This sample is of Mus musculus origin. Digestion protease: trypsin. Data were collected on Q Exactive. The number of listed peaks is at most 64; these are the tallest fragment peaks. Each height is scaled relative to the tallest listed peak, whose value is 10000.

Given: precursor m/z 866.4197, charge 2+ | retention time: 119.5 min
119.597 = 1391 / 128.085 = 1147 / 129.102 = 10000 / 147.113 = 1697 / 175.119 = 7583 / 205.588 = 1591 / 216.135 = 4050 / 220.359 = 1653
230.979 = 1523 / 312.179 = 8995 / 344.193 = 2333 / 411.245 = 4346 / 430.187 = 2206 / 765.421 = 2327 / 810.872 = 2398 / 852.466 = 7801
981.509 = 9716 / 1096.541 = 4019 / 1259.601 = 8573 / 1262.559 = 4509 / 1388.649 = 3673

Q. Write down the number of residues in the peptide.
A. The peptide has 15 residues.

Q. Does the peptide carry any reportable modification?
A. The answer is no.

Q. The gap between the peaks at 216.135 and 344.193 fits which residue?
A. Gap of 128.058 observed, consistent with residue mass 128.059 for glutamine (Q).

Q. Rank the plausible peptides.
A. SKQEYDESGPSIVHR
Match confidence: secure
Other candidates: n/a

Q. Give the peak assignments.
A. 175.119: y1 +R | 312.179: y2 +H | 411.245: y3 +V | 852.466: y8 | 981.509: y9 +E | 1096.541: y10 +D | 1259.601: y11 +Y | 1388.649: y12 +E | 216.135: b2 +SK | 344.193: b3 +Q

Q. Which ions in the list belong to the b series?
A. b2 and b3.

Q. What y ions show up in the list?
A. y1, y2, y3, y8, y9, y10, y11 and y12.

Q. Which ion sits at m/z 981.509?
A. It is y9 at m/z 981.509: the last 9 residues (ESGPSIVHR), charge 1+.